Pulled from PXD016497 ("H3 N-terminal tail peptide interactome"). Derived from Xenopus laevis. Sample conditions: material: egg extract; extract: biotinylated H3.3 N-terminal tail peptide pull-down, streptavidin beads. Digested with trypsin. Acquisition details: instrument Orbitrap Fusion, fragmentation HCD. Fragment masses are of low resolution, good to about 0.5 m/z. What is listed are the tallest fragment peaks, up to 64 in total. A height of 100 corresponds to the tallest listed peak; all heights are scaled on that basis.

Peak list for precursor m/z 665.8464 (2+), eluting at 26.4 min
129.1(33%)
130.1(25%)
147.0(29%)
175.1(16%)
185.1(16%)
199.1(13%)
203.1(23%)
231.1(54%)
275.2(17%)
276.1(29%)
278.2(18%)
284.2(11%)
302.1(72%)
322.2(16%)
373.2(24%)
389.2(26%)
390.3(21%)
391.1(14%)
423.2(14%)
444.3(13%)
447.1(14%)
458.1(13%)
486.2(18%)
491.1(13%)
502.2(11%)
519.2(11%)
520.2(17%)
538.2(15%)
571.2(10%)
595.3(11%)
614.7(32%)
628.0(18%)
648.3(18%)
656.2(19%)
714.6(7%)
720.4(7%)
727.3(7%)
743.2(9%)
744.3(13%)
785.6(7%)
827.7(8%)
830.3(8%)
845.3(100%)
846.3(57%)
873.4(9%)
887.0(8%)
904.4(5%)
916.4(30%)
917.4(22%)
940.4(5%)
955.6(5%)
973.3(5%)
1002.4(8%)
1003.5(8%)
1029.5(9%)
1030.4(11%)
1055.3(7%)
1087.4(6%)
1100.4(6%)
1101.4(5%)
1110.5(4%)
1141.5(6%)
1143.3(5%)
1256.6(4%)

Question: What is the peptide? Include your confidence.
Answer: TEALAPSATVDAGK
Confidence in the match: 99%

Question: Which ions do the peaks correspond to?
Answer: 129.1 [y1-H2O], 147.0 [y1], 203.1 [a2], 231.1 [b2], 275.2 [y3], 284.2 [b3-H2O], 302.1 [b3], 373.2 [y4-NH3], 423.2 [y9++], 458.1 [a5], 486.2 [b5], 845.3 [y9], 846.3 [y9 13C], 916.4 [y10], 917.4 [y10 13C], 1029.5 [y11], 1100.4 [y12], 1110.5 [b12-NH3]

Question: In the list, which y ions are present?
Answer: y1, y3, y9, y10, y11 and y12.

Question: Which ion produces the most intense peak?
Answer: Assignment for m/z 845.3: y9, i.e. the last 9 residues (PSATVDAGK), charge 1+.